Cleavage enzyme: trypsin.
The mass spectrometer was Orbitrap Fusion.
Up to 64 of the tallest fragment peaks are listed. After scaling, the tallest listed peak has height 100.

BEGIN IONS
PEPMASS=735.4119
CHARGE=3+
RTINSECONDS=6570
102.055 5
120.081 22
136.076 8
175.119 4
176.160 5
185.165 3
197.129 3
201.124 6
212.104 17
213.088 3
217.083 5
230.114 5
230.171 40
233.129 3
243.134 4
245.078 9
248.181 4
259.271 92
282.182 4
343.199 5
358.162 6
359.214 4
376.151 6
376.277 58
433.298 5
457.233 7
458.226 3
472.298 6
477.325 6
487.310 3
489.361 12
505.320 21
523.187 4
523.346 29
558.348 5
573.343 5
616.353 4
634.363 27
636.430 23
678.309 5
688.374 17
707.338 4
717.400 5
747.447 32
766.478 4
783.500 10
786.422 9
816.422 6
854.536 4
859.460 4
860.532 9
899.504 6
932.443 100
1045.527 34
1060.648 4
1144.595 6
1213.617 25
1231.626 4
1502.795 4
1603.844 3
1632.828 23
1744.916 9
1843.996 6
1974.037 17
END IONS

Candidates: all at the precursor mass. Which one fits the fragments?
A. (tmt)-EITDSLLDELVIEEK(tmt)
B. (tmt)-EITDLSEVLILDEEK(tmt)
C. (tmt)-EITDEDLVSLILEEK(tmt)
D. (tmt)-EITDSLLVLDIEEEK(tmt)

Option C. b and y ions that find a matching peak: 8 for A, 7 for B, 15 for C and 7 for D.

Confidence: confident
Fragment annotation: 376.277 (y1), 505.320 (y2), 634.363 (y3), 747.447 (y4), 860.532 (y5), 487.310 (y6^2+), 1060.648 (y7), 359.214 (b1), 472.298 (b2), 573.343 (b3), 688.374 (b4), 932.443 (b6), 1045.527 (b7), 1144.595 (b8), 1231.626 (b9), 616.353 (y3-H2O), 1213.617 (b9-H2O), 201.124 (int. SL), 217.083 (int. TD), 243.134 (int. LE), 245.078 (int. DE), 358.162 (int. EDL), 457.233 (int. EDLV), 102.055 (imm. E), 230.171 (whole tag)